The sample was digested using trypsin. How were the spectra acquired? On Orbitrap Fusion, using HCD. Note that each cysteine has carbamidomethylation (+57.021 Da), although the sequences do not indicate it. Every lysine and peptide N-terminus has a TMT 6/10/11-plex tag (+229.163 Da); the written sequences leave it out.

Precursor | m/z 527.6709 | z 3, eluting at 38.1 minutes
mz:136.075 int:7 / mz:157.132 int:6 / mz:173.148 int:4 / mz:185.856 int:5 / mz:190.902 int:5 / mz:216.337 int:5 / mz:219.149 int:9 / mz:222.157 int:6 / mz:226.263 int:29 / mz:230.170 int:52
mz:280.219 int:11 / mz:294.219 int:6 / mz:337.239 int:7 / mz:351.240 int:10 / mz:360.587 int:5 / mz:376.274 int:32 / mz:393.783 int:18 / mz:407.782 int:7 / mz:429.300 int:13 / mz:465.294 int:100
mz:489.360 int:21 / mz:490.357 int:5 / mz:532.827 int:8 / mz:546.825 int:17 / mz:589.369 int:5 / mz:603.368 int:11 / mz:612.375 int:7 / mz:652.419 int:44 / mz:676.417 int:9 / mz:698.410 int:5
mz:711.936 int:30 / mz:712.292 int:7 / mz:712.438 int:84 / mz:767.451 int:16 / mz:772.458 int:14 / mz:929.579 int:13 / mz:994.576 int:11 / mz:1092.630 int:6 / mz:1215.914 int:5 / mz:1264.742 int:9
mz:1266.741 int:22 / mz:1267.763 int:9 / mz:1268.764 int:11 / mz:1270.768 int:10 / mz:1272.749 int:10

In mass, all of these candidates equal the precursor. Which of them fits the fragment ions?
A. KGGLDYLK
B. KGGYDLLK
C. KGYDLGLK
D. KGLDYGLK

A

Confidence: very strong, 99%
Fragment assignments:
imm Y 136.075
intact tag 230.170
b1++ 294.219
b3++ 351.240
y1 376.274
b4++ 407.782
b5++ 465.294
y2 489.360
b6++ 546.825
b7++ 603.368
y3 652.419
y4 767.451
b5 929.579
y7 994.576
b6 1092.630